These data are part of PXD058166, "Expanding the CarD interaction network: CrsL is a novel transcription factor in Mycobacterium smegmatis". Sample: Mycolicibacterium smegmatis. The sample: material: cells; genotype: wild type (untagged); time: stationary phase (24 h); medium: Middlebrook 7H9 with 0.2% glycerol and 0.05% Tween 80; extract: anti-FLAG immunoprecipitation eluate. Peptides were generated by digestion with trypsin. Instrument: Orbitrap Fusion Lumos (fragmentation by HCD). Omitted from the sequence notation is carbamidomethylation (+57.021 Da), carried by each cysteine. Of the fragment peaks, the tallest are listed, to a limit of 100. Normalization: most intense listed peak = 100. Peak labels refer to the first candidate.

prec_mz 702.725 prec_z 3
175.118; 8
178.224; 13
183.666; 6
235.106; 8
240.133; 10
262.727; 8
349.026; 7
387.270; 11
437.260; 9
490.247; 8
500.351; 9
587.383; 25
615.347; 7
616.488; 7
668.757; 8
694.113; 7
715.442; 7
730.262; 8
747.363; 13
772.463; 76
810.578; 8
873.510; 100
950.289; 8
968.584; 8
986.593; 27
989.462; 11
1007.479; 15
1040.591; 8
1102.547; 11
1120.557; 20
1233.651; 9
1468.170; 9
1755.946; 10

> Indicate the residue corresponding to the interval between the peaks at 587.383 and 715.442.
The gap comes to 128.059. The residue that fits is glutamine (Q), residue mass 128.059.

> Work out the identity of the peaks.
y1 (175.118); b2-H2O (240.133); y3 (387.270); y8++ (437.260); y4 (500.351); y5 (587.383); y6 (715.442); b7 (747.363); y7 (772.463); y8 (873.510); y9-H2O (968.584); y9 (986.593); b9-H2O (989.462); b9 (1007.479); b10-H2O (1102.547); b10 (1120.557); b11 (1233.651)

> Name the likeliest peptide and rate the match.
EKVDFAGPYLITGQSLLVR
Probability: 0.99

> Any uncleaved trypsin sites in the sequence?
1: after K2.

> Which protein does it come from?
Glutamate binding protein (MSMEG_2727, A0QVX3), residues 113 to 131.